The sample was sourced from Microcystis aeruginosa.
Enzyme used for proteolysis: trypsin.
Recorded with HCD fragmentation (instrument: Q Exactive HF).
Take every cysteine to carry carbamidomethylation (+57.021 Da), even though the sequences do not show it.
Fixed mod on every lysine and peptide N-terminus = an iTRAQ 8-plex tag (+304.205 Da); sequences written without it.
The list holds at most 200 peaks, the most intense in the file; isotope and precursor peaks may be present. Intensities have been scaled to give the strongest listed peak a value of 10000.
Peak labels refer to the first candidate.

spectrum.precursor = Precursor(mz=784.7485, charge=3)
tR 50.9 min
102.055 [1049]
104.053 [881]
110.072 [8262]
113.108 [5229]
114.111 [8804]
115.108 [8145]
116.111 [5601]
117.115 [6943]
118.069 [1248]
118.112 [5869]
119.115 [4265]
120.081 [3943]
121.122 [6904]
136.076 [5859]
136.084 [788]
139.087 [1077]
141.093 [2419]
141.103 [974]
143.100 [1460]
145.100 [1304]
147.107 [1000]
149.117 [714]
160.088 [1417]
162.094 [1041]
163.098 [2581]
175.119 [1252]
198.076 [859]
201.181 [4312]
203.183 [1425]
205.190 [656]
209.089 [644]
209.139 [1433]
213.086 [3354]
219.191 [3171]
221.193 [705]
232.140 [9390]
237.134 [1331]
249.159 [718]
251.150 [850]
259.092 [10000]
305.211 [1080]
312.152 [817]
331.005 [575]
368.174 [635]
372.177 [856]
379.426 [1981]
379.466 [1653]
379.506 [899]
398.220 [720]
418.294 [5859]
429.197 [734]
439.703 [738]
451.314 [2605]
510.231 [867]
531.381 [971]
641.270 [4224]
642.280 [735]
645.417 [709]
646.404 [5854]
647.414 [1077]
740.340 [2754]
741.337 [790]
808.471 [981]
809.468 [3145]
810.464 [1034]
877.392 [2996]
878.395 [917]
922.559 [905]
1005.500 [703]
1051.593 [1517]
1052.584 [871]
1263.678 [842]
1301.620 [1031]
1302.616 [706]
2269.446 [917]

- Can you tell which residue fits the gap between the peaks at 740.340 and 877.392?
  Here the gap is 137.052, a match for histidine (H) with its residue mass of 137.059.

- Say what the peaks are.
  y(1) 175.119; y(2) 232.140; y(4) 510.231; y(5) 641.270; y(6) 740.340; y(7) 877.392; y(11) 1301.620; b(1) 418.294; b(2) 531.381; b(3) 646.404; b(4) 809.468; b(5) 922.559; b(6) 1051.593; b(8) 1263.678; int. HV-CO 209.139; int. PD 213.086; int. HV 237.134; int. IH 251.150; int. HVM 368.174; E immonium 102.055; M immonium 104.053; H immonium 110.072; Y immonium 136.076; intact tag 305.211; reporter 113.108; reporter 114.111; reporter 115.108; reporter 116.111; reporter 117.115; reporter 118.112; reporter 119.115; reporter 121.122; y(6) isotope 741.337; b(4) isotope 810.464; y(7) isotope 878.395; y(11) isotope 1302.616

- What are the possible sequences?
  LLN(deam)YIEPDVIHVMYDGR 99%